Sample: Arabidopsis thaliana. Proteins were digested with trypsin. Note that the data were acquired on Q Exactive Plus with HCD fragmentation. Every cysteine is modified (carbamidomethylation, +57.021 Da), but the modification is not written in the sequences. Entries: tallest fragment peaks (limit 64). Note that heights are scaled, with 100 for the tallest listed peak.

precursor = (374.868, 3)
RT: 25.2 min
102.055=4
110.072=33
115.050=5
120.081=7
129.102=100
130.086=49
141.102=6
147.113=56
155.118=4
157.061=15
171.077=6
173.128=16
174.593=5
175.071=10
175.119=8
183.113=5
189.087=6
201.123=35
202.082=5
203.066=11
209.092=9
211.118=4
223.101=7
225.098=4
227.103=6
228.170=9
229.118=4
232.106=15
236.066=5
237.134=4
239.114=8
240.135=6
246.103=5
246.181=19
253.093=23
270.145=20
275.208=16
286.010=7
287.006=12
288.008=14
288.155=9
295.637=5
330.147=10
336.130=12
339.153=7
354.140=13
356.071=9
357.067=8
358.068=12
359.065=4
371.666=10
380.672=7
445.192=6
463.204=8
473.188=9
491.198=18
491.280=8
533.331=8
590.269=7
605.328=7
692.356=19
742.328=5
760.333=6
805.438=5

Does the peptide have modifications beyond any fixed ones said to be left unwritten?
None to report.

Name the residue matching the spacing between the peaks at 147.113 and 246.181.
The interval measures 99.068 and matches valine (V), residue mass 99.068.

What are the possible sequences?
DHTHVSTVVK
Assignment confidence: 0.99
Competing matches: none close

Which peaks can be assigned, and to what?
  110.072 immonium H
  129.102 y1-H2O
  130.086 y1-NH3
  147.113 y1
  173.128 y3²⁺
  225.098 a2
  228.170 y2-H2O
  246.103 b4²⁺
  246.181 y2
  253.093 b2
  270.145 int. VST-H2O
  288.155 int. VST
  295.637 b5²⁺
  330.147 b6-H2O²⁺
  336.130 b3-H2O
  339.153 b6²⁺
  354.140 b3
  380.672 b7-H2O²⁺
  463.204 a4
  473.188 b4-H2O
  491.198 b4
  533.331 y5
  590.269 b5
  760.333 b7-H2O